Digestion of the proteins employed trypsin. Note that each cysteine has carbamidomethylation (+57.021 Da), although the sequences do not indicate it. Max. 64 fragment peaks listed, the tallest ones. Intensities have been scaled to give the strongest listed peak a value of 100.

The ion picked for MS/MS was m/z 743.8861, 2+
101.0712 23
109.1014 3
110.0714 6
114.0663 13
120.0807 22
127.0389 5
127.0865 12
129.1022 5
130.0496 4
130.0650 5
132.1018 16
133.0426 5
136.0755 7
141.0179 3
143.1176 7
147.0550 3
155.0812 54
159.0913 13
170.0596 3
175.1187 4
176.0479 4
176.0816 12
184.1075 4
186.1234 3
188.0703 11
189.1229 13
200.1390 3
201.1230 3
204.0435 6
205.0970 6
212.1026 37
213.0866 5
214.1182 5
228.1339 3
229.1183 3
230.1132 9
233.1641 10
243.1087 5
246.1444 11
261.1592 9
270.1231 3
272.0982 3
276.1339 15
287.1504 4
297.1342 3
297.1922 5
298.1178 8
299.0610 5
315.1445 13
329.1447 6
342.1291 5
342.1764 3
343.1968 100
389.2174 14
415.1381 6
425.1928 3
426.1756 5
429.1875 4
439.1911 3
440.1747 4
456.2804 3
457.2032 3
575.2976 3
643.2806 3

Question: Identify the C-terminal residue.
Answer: L/I (leucine or isoleucine).

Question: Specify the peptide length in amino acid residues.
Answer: 13 amino acid residues.

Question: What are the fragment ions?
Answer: y_4 at 343.1968; int(PGG) at 212.1026; imm. Q at 101.0712; imm. F at 120.0807; y_1 at 132.1018; b_3 at 389.2174; y_2 at 189.1229; imm. W at 159.0913; y_3 at 246.1444; a_2 at 233.1641; b_2 at 261.1592; int(NVD) at 329.1447; int(WQN) at 429.1875; b_4 at 575.2976; y_5 at 456.2804; y_3-H2O at 228.1339; int(QNV) at 342.1764; int(QNVD) at 457.2032

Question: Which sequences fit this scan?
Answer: IFQWQNVDLPGGL (0.99)